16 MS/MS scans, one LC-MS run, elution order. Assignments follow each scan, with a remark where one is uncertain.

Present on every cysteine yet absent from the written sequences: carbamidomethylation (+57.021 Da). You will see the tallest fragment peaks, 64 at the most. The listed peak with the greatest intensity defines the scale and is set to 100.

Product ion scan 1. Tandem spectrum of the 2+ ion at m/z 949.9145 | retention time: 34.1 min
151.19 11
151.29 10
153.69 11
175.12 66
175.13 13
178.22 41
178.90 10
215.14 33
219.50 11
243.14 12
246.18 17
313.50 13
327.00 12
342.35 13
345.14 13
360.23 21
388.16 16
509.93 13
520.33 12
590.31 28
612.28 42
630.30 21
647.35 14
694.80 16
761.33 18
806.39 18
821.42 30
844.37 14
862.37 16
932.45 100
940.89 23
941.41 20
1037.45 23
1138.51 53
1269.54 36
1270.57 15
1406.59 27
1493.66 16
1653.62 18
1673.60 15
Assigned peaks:
- 215.14: a2
- 243.14: b2
- 246.18: y2
- 345.14: int(TQ(deam)N)
- 360.23: y3
- 590.31: y5
- 612.28: b5-H2O
- 630.30: b5
- 694.80: y12-H2O^2+
- 761.33: b6
- 806.39: y7
- 844.37: b7-H2O
- 862.37: b7
- 941.41: precursor-NH3^2+
- 1037.45: y9
- 1138.51: y10
- 1269.54: y11
- 1406.59: y12
- 1493.66: y13
- 1653.62: b14
Proposed sequence: EIYSHMTCATDTQ(deam)NVK (confidence 70%); else EIYSHMTCATDTQN(deam)VK (confidence 30%)
The site of the modification is ambiguous.

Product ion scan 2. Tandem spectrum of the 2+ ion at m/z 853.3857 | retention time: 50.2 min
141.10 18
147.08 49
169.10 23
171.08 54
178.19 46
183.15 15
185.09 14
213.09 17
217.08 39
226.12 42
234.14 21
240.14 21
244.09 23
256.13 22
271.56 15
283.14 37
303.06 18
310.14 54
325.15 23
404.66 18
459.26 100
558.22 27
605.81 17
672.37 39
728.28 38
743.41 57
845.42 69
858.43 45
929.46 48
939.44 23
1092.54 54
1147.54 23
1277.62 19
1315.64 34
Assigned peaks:
- 217.08: b2
- 283.14: int(PAN)
- 672.37: y6
- 743.41: y7
- 858.43: y8
- 929.46: y9
- 1092.54: y10
- 1277.62: y12
Proposed sequence: SEDPANYADAPTEGIR (confidence 90%)
Modifications: none; Precursor error: -1.3 ppm; Species: Homo sapiens; Specificity: one end was not made by the enzyme; Residues whose order the peaks leave open: S1-E2, D3-P4, A5-N6, P11-R16

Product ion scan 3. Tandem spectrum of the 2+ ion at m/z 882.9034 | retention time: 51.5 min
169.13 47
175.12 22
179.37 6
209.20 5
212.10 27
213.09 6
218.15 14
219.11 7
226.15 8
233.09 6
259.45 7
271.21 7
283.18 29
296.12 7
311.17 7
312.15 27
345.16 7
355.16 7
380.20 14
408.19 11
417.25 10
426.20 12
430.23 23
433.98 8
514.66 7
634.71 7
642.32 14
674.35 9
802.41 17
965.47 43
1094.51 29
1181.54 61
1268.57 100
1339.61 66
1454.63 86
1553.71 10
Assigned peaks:
- 175.12: y1
- 212.10: b3
- 283.18: a4
- 311.17: b4
- 312.15: int(PVD)
- 408.19: b5-H2O
- 417.25: y3
- 426.20: b5
- 674.35: y5
- 802.41: y6
- 965.47: y7
- 1094.51: y8
- 1181.54: y9
- 1268.57: y10
- 1339.61: y11
- 1454.63: y12
- 1553.71: y13
Proposed sequence: GGPVDASSEYQQELER (confidence 99%)
Modifications: none; Precursor error: -2.3 ppm; Species: Homo sapiens; Specificity: one end was not made by the enzyme; Residues whose order the peaks leave open: G1-P3, Q12-E13, L14-E15

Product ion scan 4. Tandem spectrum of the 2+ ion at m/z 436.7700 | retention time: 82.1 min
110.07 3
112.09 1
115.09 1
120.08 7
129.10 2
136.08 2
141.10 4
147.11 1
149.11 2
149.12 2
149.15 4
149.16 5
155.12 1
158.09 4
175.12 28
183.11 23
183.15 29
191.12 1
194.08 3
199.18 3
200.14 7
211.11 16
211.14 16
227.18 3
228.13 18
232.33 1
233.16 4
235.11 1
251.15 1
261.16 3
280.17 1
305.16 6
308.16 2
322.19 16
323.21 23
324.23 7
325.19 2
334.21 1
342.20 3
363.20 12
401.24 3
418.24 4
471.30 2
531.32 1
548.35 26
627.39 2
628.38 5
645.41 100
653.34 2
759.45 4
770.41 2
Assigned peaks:
- 112.09: R-NH3 immonium
- 120.08: F immonium
- 158.09: y1-NH3
- 175.12: y1
- 183.15: int(PI-CO)
- 199.18: int(IL-CO)
- 200.14: a2
- 211.11: b2-NH3
- 211.14: int(PI)
- 227.18: int(IL)
- 228.13: b2
- 233.16: int(LF-CO)
- 261.16: int(LF)
- 305.16: y2-NH3
- 308.16: b3-NH3
- 322.19: y2
- 323.21: y5^2+
- 324.23: int(PIL)
- 325.19: b3
- 418.24: y3-NH3
- 471.30: int(PILF)
- 531.32: y4-NH3
- 548.35: y4
- 628.38: y5-NH3
- 645.41: y5
- 759.45: y6
Proposed sequence: LNPILFR (confidence 99%)
Modifications: none; Precursor error: -2.9 ppm; Species: Homo sapiens; Specificity: one end was not made by the enzyme; Residues whose order the peaks leave open: none

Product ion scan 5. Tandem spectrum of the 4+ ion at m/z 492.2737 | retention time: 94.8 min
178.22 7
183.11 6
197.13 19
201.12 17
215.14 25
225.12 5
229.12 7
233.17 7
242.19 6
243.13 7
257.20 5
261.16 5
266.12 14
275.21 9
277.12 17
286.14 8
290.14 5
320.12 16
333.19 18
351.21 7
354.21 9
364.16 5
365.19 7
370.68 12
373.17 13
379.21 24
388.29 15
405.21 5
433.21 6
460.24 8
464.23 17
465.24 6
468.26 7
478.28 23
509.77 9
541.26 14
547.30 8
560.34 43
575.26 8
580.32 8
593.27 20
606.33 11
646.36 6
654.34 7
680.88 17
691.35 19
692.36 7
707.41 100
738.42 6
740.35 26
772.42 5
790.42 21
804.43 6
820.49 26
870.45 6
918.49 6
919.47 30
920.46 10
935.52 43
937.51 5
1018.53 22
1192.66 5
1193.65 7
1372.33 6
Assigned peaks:
- 257.20: y2-H2O
- 266.12: int(GAH)
- 275.21: y2
- 286.14: int(GLD)
- 320.12: int(FGD)
- 354.21: y6^2+
- 365.19: int(VGAH)
- 373.17: int(SGLD)
- 379.21: int(GAHL)
- 388.29: y3
- 433.21: int(DIFG)
- 468.26: y8^2+
- 541.26: int(PASGLD)
- 560.34: y5
- 580.32: y17^3+
- 606.33: b7
- 680.88: y13^2+
- 707.41: y6
- 820.49: y7
- 918.49: b11
- 935.52: y8
- 1192.66: y11
Proposed sequence: GAVGAHLPASGLDIFGDLKK (confidence 99%)
Modifications: none; Precursor error: -1.4 ppm; Species: Homo sapiens; Specificity: one end was not made by the enzyme; Residues whose order the peaks leave open: G1-V3, G4-L7, P8-A9, S10-G11, G16-D17

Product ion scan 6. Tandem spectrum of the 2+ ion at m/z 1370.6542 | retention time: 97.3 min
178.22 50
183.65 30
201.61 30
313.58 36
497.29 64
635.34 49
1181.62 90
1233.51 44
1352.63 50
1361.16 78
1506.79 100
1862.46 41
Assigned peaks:
- 497.29: y4
- 1181.62: y12
- 1361.16: precursor-NH3^2+
- 1506.79: y15
Proposed sequence: QNAHFSTMEWPIDGGTSLTPAPPQR isolated at M+2 (confidence 60%); else none of these (confidence 40%)

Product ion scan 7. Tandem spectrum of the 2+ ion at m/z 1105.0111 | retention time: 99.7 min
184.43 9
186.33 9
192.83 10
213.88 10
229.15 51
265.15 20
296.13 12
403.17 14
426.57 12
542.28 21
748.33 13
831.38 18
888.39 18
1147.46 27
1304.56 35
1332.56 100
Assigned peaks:
- 265.15: y2
- 403.17: b3
- 831.38: b9
- 888.39: b10
- 1304.56: a15
- 1332.56: b15
Proposed sequence: RMDGGSGGLGSGDNAPTTEALFV (confidence 60%); else none of these (confidence 40%)

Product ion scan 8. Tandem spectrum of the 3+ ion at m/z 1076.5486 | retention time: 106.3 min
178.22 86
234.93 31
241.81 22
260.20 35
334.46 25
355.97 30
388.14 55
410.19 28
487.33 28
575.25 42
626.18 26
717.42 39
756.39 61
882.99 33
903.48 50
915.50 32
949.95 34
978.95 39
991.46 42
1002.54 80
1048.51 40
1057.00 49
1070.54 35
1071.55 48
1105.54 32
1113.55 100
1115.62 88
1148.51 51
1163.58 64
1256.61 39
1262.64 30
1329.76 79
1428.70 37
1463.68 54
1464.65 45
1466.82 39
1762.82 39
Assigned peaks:
- 260.20: y2
- 487.33: y4
- 717.42: y6
- 756.39: b7
- 882.99: y16^2+
- 903.48: y8
- 949.95: b17^2+
- 991.46: b18-H2O^2+
- 1002.54: y9
- 1048.51: b19-NH3^2+
- 1057.00: b19^2+
- 1070.54: precursor-H2O^3+
- 1113.55: b20^2+
- 1115.62: y10
- 1148.51: b10
- 1329.76: y12
- 1463.68: b13
- 1466.82: y13
Proposed sequence: TAVID(-h2o)HHNYDISDLGQHTLIVADTENLLK (confidence 20%); else TAVIDHHNYD(-h2o)ISDLGQHTLIVADTENLLK (confidence 10%); else T(-h2o)AVIDHHNYDISDLGQHTLIVADTENLLK (confidence 5%); else none of these (confidence 65%)
The site of the modification is ambiguous.

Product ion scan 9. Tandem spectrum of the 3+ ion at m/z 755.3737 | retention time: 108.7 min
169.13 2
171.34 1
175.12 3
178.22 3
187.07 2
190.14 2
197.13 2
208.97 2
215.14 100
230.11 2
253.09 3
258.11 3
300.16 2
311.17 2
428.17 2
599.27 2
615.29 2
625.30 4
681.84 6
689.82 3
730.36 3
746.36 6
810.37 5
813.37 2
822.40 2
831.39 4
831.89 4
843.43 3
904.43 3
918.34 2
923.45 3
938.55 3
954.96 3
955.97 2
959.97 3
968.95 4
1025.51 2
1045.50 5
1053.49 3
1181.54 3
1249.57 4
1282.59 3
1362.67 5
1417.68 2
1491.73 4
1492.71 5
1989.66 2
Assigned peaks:
- 197.13: y2-H2O
- 215.14: y2
- 230.11: int(TAG)
- 258.11: int(AGE)
- 300.16: int(GLE)
- 625.30: b11^2+
- 681.84: b12^2+
- 730.36: b6
- 746.36: b13^2+
- 831.39: b15-H2O^2+
- 831.89: b15-NH3^2+
- 843.43: b7
- 904.43: b17^2+
- 968.95: b18^2+
- 1025.51: b19^2+
- 1045.50: b9
- 1249.57: b11
- 1362.67: b12
- 1491.73: b13
Proposed sequence: KTFSHELSDFGLESTAGEIPV (confidence 90%)
Modifications: none; Precursor error: -0.7 ppm; Species: Homo sapiens; Specificity: one end was not made by the enzyme; Residues whose order the peaks leave open: K1-E6, S8-D9, F10-G11, S14-G17, P20-V21

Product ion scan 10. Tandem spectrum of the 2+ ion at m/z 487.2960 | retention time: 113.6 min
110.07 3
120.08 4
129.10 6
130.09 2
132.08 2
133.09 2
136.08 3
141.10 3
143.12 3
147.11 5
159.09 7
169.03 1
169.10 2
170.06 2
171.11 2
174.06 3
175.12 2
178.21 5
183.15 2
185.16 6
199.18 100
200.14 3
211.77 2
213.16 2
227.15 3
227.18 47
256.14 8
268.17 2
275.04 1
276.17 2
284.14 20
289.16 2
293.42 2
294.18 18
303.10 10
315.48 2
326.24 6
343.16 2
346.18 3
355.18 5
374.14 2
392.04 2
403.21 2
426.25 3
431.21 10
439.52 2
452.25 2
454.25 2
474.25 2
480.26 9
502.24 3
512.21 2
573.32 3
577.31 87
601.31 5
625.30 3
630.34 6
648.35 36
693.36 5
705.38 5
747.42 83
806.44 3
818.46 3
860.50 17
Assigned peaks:
- 120.08: F immonium
- 129.10: y1-H2O
- 130.09: y1-NH3
- 141.10: int(AP-CO)
- 143.12: int(VA-CO)
- 147.11: y1
- 159.09: W immonium
- 169.10: int(AP)
- 171.11: int(VA)
- 185.16: int(LV-CO)
- 199.18: a2
- 213.16: int(LV)
- 227.18: b2
- 256.14: int(PW-CO)
- 268.17: int(VAP)
- 276.17: y2-H2O
- 284.14: int(PW)
- 289.16: y4^2+
- 294.18: y2
- 326.24: b3
- 355.18: int(APW)
- 431.21: int(PWF)
- 454.25: int(VAPW)
- 480.26: y3
- 502.24: int(APWF)
- 577.31: y4
- 648.35: y5
- 747.42: y6
- 860.50: y7
Proposed sequence: LLVAPWFK (confidence 99%)
Modifications: none; Precursor error: -2.3 ppm; Species: Homo sapiens; Specificity: one end was not made by the enzyme; Residues whose order the peaks leave open: none

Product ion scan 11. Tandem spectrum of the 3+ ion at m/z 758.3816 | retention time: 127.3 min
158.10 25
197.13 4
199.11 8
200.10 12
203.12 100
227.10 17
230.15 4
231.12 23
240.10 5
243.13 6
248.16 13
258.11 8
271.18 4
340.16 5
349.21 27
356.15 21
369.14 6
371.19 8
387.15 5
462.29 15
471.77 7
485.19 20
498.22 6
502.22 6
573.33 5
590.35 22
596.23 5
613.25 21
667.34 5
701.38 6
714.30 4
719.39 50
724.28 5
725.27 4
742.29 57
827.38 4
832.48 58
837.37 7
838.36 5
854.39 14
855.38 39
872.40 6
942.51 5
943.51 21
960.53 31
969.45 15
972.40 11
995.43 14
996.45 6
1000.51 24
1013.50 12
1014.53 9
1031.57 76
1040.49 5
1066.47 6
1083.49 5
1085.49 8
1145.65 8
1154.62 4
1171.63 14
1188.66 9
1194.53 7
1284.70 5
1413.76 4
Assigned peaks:
- 197.13: int(VP)
- 199.11: int(PE-CO)
- 200.10: int(AQ)
- 203.12: a2
- 227.10: int(PE)
- 230.15: y2-H2O
- 231.12: b2
- 240.10: int(EQ-H2O)
- 243.13: int(EL)
- 248.16: y2
- 258.11: int(EQ)
- 271.18: int(LR(cit))
- 349.21: y3
- 356.15: int(PEE)
- 369.14: int(EEQ-H2O)
- 371.19: int(QEL)
- 387.15: int(EEQ)
- 462.29: y4
- 471.77: y8-H2O^2+
- 485.19: int(PEEE)
- 573.33: y5-NH3
- 590.35: y5
- 613.25: int(PEEEQ)
- 701.38: y6-H2O
- 719.39: y6
- 742.29: int(PEEEQE)
- 832.48: y7
- 943.51: y8-NH3
- 960.53: y8
- 972.40: b8
- 1013.50: b17^2+
- 1031.57: y9
- 1085.49: b9
- 1171.63: y10-NH3
- 1188.66: y10
- 1413.76: y12-NH3
Proposed sequence: MVPEEEQELR(cit)AQLEQLTTK (confidence 90%)
Modifications: citrullination on R10; Precursor error: -1.2 ppm; Species: Homo sapiens; Residues whose order the peaks leave open: M1-V2, P3-E8, T18-K19

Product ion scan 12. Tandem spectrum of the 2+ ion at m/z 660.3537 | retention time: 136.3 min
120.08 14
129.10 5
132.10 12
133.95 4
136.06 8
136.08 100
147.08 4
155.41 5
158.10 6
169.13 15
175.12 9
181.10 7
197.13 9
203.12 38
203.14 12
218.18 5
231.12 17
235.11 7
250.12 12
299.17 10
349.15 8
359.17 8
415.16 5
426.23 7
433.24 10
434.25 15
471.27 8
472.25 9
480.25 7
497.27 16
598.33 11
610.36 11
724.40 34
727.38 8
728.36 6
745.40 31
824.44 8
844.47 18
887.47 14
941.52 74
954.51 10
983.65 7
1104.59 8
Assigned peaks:
- 132.10: y1
- 136.08: Y immonium
- 203.12: a2
- 203.14: y2
- 231.12: b2
- 299.17: int(INA)
- 349.15: int(NYA)
- 426.23: int(PTIN)
- 497.27: int(PTINA)
- 610.36: int(PTINAI)
- 727.38: b7
- 954.51: b9
Proposed sequence: MVPTINAINYAL (confidence 90%)
Modifications: none; Precursor error: -2.0 ppm; Species: Homo sapiens; Specificity: one end was not made by the enzyme; Residues whose order the peaks leave open: M1-V2, P3-A7, I8-N9

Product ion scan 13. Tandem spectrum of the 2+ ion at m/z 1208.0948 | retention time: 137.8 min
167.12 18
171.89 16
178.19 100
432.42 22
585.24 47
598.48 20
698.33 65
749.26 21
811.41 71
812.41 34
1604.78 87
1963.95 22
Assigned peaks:
- 585.24: b5
- 698.33: b6
- 811.41: b7
- 1604.78: y15
Proposed sequence: N(deam)GQHFIIPQMADSSLDLSELAK (confidence 55%); else none of these (confidence 45%)

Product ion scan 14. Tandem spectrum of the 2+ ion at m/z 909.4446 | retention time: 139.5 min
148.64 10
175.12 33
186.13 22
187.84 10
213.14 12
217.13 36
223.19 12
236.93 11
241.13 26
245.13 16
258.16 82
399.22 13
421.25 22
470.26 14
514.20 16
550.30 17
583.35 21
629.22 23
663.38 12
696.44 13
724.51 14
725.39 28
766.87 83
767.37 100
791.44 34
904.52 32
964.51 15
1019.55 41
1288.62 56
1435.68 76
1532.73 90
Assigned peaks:
- 175.12: y1
- 217.13: int(PF-CO)
- 245.13: int(PF)
- 258.16: a2
- 421.25: y3
- 470.26: int(DIQL)
- 514.20: int(PFD(-h2o)GD)
- 550.30: y4
- 629.22: int(PFD(-h2o)GDD)
- 663.38: y5
- 766.87: y13^2+
- 767.37: y13^2+ iso1
- 791.44: y6
- 904.52: y7
- 1019.55: y8
- 1288.62: y11
- 1435.68: y12
- 1532.73: y13
Proposed sequence: WVPFD(-h2o)GDDIQLEFVR (confidence 45%); else WVPFDGD(-h2o)DIQLEFVR (confidence 45%)
The site of the modification is ambiguous.
Species: Homo sapiens

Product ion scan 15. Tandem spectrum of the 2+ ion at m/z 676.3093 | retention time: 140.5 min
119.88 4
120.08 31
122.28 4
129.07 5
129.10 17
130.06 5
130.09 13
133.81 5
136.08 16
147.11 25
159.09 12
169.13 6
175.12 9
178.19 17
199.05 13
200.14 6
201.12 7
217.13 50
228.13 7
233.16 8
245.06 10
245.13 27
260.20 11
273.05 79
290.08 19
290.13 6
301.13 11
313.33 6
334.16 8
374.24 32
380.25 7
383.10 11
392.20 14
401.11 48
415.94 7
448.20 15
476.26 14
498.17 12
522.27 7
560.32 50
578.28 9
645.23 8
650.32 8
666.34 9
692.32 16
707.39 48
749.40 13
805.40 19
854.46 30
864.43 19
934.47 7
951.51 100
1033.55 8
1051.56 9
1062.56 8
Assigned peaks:
- 120.08: F immonium
- 129.10: y1-H2O
- 130.09: y1-NH3
- 147.11: y1
- 159.09: W immonium
- 200.14: int(NI-CO)
- 217.13: int(PF-CO)
- 228.13: int(NI)
- 245.13: int(PF)
- 260.20: y2
- 290.08: b2
- 301.13: int(WN)
- 334.16: int(FW)
- 374.24: y3
- 383.10: b3-H2O
- 392.20: int(PFF)
- 401.11: b3
- 448.20: int(FWN)
- 476.26: y7^2+
- 498.17: b4
- 560.32: y4
- 645.23: b5
- 692.32: int(PFFWN)
- 707.39: y5
- 805.40: int(PFFWNI)
- 854.46: y6
- 951.51: y7
Proposed sequence: CEQ(-nh3)PFFWNIK (confidence 75%); else none of these (confidence 25%)

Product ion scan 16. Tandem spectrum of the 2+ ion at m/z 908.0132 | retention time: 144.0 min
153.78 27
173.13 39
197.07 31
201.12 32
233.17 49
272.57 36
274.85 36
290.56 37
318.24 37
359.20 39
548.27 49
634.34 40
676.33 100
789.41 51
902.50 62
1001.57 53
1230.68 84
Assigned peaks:
- 173.13: a2
- 201.12: b2
- 359.20: b4
- 548.27: y5
- 676.33: y7
- 789.41: y8
- 902.50: y9
- 1001.57: y10
- 1230.68: y12
Proposed sequence: SIASLLTQVLLGAGENTK (confidence 90%)
Modifications: none; Precursor error: -1.7 ppm; Species: Homo sapiens; Specificity: one end was not made by the enzyme; Residues whose order the peaks leave open: S1-I2, A3-S4, T7-Q8, G12-A13, G14-K18

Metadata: Species sampled: Homo sapiens. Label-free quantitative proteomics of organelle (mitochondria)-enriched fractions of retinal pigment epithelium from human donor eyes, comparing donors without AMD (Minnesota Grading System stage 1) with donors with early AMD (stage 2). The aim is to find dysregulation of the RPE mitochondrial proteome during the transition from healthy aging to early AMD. Experimental condition: material: retinal pigment epithelium, organelle-enriched fraction; clinical group: early AMD (Minnesota Grading System stage 2). Digestion enzyme: trypsin. Instrument = Orbitrap Fusion Lumos.